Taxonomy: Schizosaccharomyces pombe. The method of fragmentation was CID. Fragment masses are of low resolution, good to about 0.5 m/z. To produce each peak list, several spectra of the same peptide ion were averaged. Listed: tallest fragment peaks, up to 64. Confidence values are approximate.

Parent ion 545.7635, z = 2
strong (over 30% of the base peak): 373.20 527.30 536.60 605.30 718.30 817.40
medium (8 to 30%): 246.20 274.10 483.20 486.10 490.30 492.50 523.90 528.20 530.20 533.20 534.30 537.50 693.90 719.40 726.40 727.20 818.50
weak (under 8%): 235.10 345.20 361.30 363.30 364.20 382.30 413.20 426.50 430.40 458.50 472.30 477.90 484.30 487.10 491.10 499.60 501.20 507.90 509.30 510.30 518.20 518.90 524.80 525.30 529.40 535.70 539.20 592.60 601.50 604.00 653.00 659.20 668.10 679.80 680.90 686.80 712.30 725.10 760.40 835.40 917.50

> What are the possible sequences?
1) C(cam)LVLDEADR, 0.99

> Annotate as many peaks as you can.
| m/z | ion |
|---|---|
| 246.20 | a2 |
| 274.10 | b2 |
| 345.20 | a3 |
| 361.30 | y3 |
| 373.20 | b3 |
| 472.30 | y4-H2O |
| 490.30 | y4 |
| 536.60 | precursor-H2O++ |
| 605.30 | y5 |
| 712.30 | b6-H2O |
| 718.30 | y6 |
| 719.40 | y6 iso1 |
| 817.40 | y7 |
| 818.50 | y7 iso1 |

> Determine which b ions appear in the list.
b2 and b3.

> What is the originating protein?
ATP-dependent RNA helicase mak5 (mak5, O74393), residues 271 to 279.